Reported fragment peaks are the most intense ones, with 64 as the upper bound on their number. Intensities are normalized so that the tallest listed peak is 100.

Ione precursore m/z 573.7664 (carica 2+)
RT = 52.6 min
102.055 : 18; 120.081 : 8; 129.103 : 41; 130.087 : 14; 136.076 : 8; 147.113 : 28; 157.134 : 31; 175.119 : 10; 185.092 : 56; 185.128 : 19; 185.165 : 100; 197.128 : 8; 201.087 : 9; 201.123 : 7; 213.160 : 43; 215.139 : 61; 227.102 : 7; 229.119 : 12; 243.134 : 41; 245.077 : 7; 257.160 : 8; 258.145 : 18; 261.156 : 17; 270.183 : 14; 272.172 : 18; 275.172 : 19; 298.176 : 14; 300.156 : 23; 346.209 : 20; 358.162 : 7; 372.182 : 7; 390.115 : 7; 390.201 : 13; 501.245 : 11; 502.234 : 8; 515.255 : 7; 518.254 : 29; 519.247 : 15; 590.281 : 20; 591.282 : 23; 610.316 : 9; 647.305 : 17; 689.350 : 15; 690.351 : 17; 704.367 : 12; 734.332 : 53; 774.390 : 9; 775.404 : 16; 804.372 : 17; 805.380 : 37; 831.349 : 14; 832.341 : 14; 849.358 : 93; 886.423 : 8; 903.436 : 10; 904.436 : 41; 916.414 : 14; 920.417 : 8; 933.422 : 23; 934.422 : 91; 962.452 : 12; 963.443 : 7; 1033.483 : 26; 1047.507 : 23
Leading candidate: (+42.01)-AALDSEGDAQK (secure, 99%)
Modified residues: acetylation on the N-terminus
Calculated monoisotopic mass: 1145.5200 Da
Explained peaks: immonium E 102.055, y(1)-H2O 129.103, y(1)-NH3 130.087, y(1) 147.113, b(2) 185.092, y(2)-H2O 257.160, y(2)-NH3 258.145, a(3) 270.183, y(2) 275.172, b(3) 298.176, internal ALD 300.156, y(3) 346.209, y(5) 518.254, y(6) 647.305, y(7) 734.332, y(8)-H2O 831.349, y(8)-NH3 832.341, y(8) 849.358, y(9) 962.452, y(10) 1033.483

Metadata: Experimental condition: organism: Gallus gallus; fraction: high-pH fraction 7. Proteolysis: trypsin. Note that the data were acquired on Q Exactive with HCD fragmentation.